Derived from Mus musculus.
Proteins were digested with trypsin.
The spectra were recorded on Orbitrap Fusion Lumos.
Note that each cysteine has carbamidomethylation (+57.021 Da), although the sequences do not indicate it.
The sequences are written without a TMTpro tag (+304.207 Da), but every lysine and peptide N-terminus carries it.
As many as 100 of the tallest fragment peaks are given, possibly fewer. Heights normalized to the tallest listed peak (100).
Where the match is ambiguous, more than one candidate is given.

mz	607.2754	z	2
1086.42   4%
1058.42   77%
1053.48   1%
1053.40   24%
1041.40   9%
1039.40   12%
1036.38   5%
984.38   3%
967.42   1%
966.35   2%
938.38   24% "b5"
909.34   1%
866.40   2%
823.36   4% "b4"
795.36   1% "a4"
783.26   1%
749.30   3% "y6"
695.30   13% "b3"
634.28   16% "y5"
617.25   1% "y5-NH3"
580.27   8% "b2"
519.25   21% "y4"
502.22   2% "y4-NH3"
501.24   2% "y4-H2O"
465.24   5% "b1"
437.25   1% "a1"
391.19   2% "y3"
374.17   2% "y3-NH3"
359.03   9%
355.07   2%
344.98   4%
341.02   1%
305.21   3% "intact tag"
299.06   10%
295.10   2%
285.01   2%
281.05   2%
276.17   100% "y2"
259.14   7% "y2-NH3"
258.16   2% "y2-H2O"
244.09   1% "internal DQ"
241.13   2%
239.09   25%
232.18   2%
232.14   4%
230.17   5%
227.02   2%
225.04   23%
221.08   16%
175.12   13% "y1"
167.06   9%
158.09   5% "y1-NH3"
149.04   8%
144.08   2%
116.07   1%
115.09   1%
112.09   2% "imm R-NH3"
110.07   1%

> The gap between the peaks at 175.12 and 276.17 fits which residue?
gap=101.05; residue=threonine (T); residue mass=101.05

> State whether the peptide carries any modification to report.
Yes, namely deamidation on N2.

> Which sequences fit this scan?
1) CN[+0.9840]DQDTR	99%

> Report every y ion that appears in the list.
y1, y2, y3, y4, y5 and y6.

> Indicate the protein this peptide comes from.
Fibronectin (Fn1, P11276), residues 232 to 238.

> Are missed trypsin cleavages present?
No, none.

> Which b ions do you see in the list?
b1, b2, b3, b4 and b5.